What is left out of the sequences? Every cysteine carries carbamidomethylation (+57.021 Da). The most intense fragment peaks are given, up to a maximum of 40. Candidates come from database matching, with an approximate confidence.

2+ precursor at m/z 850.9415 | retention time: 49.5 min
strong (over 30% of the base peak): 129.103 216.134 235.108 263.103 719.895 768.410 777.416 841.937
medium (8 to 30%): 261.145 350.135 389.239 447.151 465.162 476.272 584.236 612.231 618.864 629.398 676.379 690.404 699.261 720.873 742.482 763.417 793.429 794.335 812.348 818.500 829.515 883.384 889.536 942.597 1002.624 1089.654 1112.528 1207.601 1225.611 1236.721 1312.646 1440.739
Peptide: DFSDFSLAKTISKIE (prob. 99%)
Modifications: none | Error: +0.9 ppm | Matched intensity: 87% | Observed mass: 1699.868 Da | Order not shown by the fragments: none
Interpreted peaks: 216.134 internal SK, 235.108 a2, 261.145 y2, 263.103 b2, 350.135 b3, 389.239 y3, 447.151 b4-H2O, 465.162 b4, 476.272 y4, 584.236 a5, 612.231 b5, 618.864 y11(2+), 676.379 y12(2+), 690.404 y6, 699.261 b6, 719.895 y13(2+), 720.873 b13(2+), 768.410 b14-H2O(2+), 777.416 b14(2+), 793.429 y14(2+), 794.335 b7-H2O, 812.348 b7, 818.500 y7, 841.937 precursor-H2O(2+), 883.384 b8, 889.536 y8, 1002.624 y9, 1089.654 y10, 1112.528 b10, 1207.601 b11-H2O, 1225.611 b11, 1236.721 y11, 1312.646 b12, 1440.739 b13

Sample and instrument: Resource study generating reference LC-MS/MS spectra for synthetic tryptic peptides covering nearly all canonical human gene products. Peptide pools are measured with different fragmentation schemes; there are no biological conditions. Conditions of this sample: run type: standard. Peptides were fragmented with HCD. Material: synthetic peptides.